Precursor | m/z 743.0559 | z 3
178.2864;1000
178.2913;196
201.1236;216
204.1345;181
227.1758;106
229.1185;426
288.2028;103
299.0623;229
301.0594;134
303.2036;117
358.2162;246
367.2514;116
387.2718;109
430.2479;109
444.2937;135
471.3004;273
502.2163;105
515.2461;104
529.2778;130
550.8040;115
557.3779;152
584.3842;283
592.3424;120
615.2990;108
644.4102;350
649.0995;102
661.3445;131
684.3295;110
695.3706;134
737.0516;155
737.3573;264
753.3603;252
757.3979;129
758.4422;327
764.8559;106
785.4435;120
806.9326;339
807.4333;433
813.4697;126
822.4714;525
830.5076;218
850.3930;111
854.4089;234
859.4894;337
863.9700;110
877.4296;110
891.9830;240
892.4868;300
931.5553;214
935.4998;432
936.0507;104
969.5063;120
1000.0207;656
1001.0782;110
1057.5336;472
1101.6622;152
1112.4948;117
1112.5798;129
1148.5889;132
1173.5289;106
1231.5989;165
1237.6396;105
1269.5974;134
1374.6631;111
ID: LDESGIVYIGAEVTGGDILVGK + a sodium ion in place of a proton (+21.982 Da) (site open)
Match confidence: fairly confident
Precursor neutral mass: 2226.146 Da
Peak annotations:
178.2864;1000 = unknown
178.2913;196 = unknown
201.1236;216 = a2
204.1345;181 = y2
227.1758;106 = unknown
229.1185;426 = b2
288.2028;103 = unknown
299.0623;229 = unknown
301.0594;134 = unknown
303.2036;117 = y3
358.2162;246 = unknown
367.2514;116 = unknown
387.2718;109 = unknown
430.2479;109 = y9++
444.2937;135 = unknown
471.3004;273 = unknown
502.2163;105 = b5
515.2461;104 = unknown
529.2778;130 = unknown
550.8040;115 = unknown
557.3779;152 = unknown
584.3842;283 = unknown
592.3424;120 = unknown
615.2990;108 = b6
644.4102;350 = unknown
649.0995;102 = unknown
661.3445;131 = unknown
684.3295;110 = unknown
695.3706;134 = unknown
737.0516;155 = precursor-H2O+++
737.3573;264 = unknown
753.3603;252 = unknown
757.3979;129 = y15++
758.4422;327 = y8
764.8559;106 = unknown
785.4435;120 = unknown
806.9326;339 = y16++
807.4333;433 = y16++ M+1
813.4697;126 = unknown
822.4714;525 = unknown
830.5076;218 = unknown
850.3930;111 = unknown
854.4089;234 = unknown
859.4894;337 = y9
863.9700;110 = unknown
877.4296;110 = b8
891.9830;240 = y18++
892.4868;300 = y18++ M+1
931.5553;214 = unknown
935.4998;432 = y19++
936.0507;104 = unknown
969.5063;120 = unknown
1000.0207;656 = y20++
1001.0782;110 = unknown
1057.5336;472 = y21++
1101.6622;152 = unknown
1112.4948;117 = unknown
1112.5798;129 = unknown
1148.5889;132 = unknown
1173.5289;106 = unknown
1231.5989;165 = unknown
1237.6396;105 = y13
1269.5974;134 = b12
1374.6631;111 = unknown

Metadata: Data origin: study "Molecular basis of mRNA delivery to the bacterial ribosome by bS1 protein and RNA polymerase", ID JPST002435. Species sampled: Escherichia coli. Experimental condition: fraction: peptide SEC fraction 7. Digestion protease: trypsin. The instrument in this experiment was Orbitrap Fusion Lumos; ions were fragmented by HCD.